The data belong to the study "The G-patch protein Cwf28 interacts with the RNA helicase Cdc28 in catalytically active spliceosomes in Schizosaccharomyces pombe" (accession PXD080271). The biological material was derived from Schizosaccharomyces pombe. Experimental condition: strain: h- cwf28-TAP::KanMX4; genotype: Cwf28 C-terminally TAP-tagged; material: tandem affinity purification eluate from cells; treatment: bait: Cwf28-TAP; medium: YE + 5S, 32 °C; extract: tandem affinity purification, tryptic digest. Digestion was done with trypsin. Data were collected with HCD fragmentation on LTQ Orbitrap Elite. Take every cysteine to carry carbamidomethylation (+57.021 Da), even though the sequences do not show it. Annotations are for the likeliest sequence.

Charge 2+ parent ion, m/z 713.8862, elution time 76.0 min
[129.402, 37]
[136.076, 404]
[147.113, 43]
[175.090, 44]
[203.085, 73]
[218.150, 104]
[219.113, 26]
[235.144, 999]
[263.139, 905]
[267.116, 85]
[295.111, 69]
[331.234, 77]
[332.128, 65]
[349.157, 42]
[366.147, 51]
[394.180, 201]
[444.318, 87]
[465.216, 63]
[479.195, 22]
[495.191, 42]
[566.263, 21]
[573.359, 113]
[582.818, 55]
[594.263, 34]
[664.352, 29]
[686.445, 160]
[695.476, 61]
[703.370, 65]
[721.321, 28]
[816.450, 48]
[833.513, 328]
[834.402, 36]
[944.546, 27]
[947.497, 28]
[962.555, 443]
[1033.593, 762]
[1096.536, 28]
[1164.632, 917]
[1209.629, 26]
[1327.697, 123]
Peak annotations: 136.076 (imm(Y)); 147.113 (y(1)); 175.090 (internal-MA-CO); 203.085 (internal-MA); 218.150 (y(2)); 235.144 (a(2)); 263.139 (b(2)); 267.116 (internal-YM-CO); 295.111 (internal-YM); 331.234 (y(3)); 332.128 (internal-MAE); 366.147 (internal-YMA); 394.180 (b(3)); 444.318 (y(4)); 465.216 (b(4)); 479.195 (internal-MAEF); 495.191 (internal-YMAE); 566.263 (a(5)); 573.359 (y(5)); 582.818 (y(10)^2); 594.263 (b(5)); 664.352 (y(11)^2); 686.445 (y(6)); 833.513 (y(7)); 944.546 (y(8)-H2O); 962.555 (y(8)); 1033.593 (y(9)); 1096.536 (b(9)); 1164.632 (y(10)); 1209.629 (b(10)); 1327.697 (y(11))
ID: VYMAEFLELLAK
Confidence in the match: confident
PTMs: none; Chemical formula: C68H107N13O18S; Monoisotopic mass: 1425.7578 Da; Precursor error: +0.1 ppm; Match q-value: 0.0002; Protein: Probable pyruvate decarboxylase Pdc101 (pdc101, Q92345); Residues: 329-340; Measured neutral mass: 1425.758 Da; Order not fixed by the main ion series: none